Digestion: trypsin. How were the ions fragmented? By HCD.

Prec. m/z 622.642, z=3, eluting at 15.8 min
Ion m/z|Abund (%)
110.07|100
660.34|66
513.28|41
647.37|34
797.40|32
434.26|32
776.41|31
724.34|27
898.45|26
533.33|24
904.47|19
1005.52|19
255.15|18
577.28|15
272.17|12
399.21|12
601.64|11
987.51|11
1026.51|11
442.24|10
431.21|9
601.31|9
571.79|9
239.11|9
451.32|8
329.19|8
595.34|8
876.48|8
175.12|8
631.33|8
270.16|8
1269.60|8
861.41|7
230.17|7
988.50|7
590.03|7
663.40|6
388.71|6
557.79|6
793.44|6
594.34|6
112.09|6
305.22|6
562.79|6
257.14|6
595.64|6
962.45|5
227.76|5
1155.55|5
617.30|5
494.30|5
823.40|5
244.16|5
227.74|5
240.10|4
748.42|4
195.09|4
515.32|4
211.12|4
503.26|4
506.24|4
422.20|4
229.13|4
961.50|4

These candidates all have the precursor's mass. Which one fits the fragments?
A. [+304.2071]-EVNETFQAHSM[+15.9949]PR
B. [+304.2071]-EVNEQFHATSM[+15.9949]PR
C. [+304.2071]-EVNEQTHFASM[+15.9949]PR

Candidate C.

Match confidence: very high
Annotation:
* 110.07 = immonium H
* 660.34 = y(6)-CH4SO
* 513.28 = y(5)-CH4SO
* 647.37 = b(3)
* 797.40 = y(7)-CH4SO
* 434.26 = b(1)
* 776.41 = b(4)
* 724.34 = y(6)
* 898.45 = y(8)-CH4SO
* 533.33 = b(2)
* 904.47 = b(5)
* 1005.52 = b(6)
* 255.15 = y(2)-NH3
* 577.28 = y(5)
* 272.17 = y(2)
* 399.21 = y(7)-CH4SO 2+
* 601.64 = precursor-CH4SO 3+ isotope
* 987.51 = b(6)-H2O
* 1026.51 = y(9)-CH4SO
* 442.24 = y(4)-CH4SO
* 431.21 = y(7) 2+
* 601.31 = precursor-CH4SO 3+
* 571.79 = b(7) 2+
* 239.11 = internal-TH
* 175.12 = y(1)
* 1269.60 = y(11)-CH4SO
* 861.41 = y(7)
* 112.09 = immonium R-NH3
* 305.22 = cleaved tag
* 562.79 = b(7)-H2O 2+
* 962.45 = y(8)
* 1155.55 = y(10)-CH4SO
* 748.42 = a(4)
* 515.32 = b(2)-H2O
* 211.12 = internal-TH-CO
* 506.24 = y(4)
* 422.20 = y(7)-H2O 2+